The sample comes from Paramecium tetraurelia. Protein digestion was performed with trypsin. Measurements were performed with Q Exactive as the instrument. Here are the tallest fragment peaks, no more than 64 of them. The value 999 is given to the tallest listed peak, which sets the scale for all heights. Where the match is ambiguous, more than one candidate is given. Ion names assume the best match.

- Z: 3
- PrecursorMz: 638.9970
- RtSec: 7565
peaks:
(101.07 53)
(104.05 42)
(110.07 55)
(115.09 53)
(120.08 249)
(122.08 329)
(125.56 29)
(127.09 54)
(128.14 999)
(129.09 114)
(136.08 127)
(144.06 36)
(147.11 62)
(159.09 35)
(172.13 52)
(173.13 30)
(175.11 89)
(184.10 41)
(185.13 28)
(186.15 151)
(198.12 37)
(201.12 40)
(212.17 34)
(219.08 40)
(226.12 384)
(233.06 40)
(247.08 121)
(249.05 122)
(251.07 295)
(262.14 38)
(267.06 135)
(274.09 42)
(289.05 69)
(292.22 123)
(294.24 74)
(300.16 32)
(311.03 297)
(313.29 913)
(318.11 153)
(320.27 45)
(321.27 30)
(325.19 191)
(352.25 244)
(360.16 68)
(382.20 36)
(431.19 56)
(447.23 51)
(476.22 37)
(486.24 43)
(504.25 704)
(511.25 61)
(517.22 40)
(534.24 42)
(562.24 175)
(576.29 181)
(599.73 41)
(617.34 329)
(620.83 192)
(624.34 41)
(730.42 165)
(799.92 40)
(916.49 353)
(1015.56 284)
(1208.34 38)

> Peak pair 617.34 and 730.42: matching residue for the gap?
Difference 113.08, in line with leucine or isoleucine (L/I) (residue mass 113.08).

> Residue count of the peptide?
Its length is 18 residues.

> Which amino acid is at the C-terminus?
R (arginine).

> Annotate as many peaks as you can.
y(4)+ at 447.23; y(5)+ at 504.25; y(6)+ at 617.34; y(7)+ at 730.42; y(9)+ at 916.49; y(10)+ at 1015.56; y(12)++ at 620.83; b(3)+ at 318.11; b(5)+ at 562.24; y(5)-H2O+ at 486.24; a(5)+ at 534.24; int GEL at 300.16; int PQV at 325.19; int DML at 360.16; int PQVGE at 511.25; int PQVGEL at 624.34; imm. Q at 101.07; imm. M at 104.05

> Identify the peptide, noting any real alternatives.
1. AMDMLIPQVGELIGGSQR	high, 99%

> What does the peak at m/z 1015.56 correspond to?
m/z 1015.56 represents y(10)+, namely the last 10 residues (VGELIGGSQR), charge 1+.

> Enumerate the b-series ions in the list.
b3 and b5.